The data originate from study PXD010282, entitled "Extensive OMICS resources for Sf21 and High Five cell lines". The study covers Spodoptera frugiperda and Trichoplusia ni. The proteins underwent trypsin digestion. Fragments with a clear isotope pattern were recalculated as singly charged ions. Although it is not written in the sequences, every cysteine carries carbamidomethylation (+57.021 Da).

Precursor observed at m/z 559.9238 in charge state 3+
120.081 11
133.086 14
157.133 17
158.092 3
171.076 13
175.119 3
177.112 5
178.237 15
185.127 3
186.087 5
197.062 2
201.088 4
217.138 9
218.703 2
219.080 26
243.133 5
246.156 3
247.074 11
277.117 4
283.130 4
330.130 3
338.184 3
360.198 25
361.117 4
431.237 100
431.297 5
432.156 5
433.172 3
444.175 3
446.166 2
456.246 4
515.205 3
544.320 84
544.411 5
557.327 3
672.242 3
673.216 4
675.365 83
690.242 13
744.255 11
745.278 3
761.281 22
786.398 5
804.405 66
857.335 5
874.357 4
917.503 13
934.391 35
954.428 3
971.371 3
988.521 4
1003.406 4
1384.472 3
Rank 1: DMNAEEALEMLANAR (prob. 0.99)
Modified residues: none | Elemental formula: C67H112N20O26S2 | Backbone bonds with an ion: 12 of 14 | Protein match: Protein Gawky isoform X1 (LOC113492080, A0A7E5VA61) | Species: Trichoplusia ni | Neutral mass: 1676.750 Da | Residues whose order the peaks leave open: D1-M2
Marked peaks:
m/z 157.13: AL-CO internal
m/z 158.09: y1-NH3
m/z 175.12: y1
m/z 185.13: AL internal
m/z 186.09: NA internal
m/z 201.09: AE internal
m/z 219.08: a2
m/z 243.13: LE internal
m/z 246.16: y2
m/z 247.07: b2
m/z 330.13: AEE internal
m/z 338.18: y6²⁺
m/z 360.20: y3
m/z 361.12: b3
m/z 431.24: y4
m/z 432.16: b4
m/z 444.18: NAEE internal
m/z 544.32: y5
m/z 673.22: b6-NH3
m/z 675.37: y6
m/z 690.24: b6
m/z 744.26: b7-NH3
m/z 761.28: b7
m/z 786.40: y7-H2O
m/z 804.41: y7
m/z 857.34: b8-NH3
m/z 874.36: b8
m/z 917.50: y8
m/z 988.52: y9
m/z 1003.41: b9